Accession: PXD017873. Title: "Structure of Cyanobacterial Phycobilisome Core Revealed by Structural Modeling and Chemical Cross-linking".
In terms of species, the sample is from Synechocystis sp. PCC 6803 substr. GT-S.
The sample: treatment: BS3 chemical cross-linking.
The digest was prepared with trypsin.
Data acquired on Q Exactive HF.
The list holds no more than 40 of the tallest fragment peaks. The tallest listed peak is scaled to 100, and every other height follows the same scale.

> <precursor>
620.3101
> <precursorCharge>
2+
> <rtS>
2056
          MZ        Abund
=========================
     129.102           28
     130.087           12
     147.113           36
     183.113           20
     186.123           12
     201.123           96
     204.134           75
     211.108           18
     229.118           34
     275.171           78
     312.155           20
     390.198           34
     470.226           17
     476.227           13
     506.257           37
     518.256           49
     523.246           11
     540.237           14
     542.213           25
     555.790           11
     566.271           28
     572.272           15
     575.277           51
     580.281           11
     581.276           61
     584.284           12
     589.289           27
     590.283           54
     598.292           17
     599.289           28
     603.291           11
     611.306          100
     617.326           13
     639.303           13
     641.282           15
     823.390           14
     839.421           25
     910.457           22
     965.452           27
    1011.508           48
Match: EVTASLVGADAGK plus a sodium ion in place of a proton (+21.982 Da), site not determined
Confidence: 90%
Competing matches: none found
Taxon: Synechocystis sp. | Precursor neutral mass: 1238.606 Da
Peak labels: 611.306 -> precursor-H2O(2+) | 201.123 -> a2 | 275.171 -> y3 | 204.134 -> y2 | 1011.508 -> y11 | 506.257 -> y11(2+) | 147.113 -> y1 | 229.118 -> b2 | 129.102 -> y1-H2O | 965.452 -> b10 | 839.421 -> y9 | 910.457 -> y10 | 312.155 -> b3-H2O | 211.108 -> b2-H2O | 470.226 -> b5-H2O | 540.237 -> y6 | 639.303 -> y7 | 130.087 -> y1-NH3 | 186.123 -> y2-H2O | 555.790 -> y12(2+)